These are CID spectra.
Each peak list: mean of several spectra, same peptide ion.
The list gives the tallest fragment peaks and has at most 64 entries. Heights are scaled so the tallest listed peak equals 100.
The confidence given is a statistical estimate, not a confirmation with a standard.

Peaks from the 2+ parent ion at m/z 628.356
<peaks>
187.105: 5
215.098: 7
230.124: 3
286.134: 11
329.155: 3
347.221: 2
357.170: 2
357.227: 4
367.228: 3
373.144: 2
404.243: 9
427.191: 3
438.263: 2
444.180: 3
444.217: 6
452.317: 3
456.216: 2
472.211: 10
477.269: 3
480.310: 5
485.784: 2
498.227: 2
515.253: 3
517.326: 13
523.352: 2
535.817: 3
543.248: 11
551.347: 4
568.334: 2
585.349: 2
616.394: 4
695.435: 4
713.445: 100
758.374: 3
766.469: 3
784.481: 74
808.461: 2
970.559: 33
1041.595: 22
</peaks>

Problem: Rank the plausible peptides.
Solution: DVAWAPVLGLSK
Confidence in the match: confident

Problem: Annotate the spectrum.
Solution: 187.105: a2+; 215.098: b2+; 286.134: b3+; 329.155: internal AWA; 347.221: y3+; 357.227: y7++; 367.228: internal PVLG; 404.243: y4+; 444.217: a4+; 472.211: b4+; 477.269: y9-NH3++; 480.310: internal PVLGL; 485.784: y9++; 515.253: a5+; 517.326: y5+; 543.248: b5+; 616.394: y6+; 695.435: y7-H2O+; 713.445: y7+; 766.469: y8-H2O+; 784.481: y8+; 970.559: y9+; 1041.595: y10+

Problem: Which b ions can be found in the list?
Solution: b2, b3, b4 and b5.

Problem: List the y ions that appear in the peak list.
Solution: y3, y4, y5, y6, y7, y8, y9 and y10.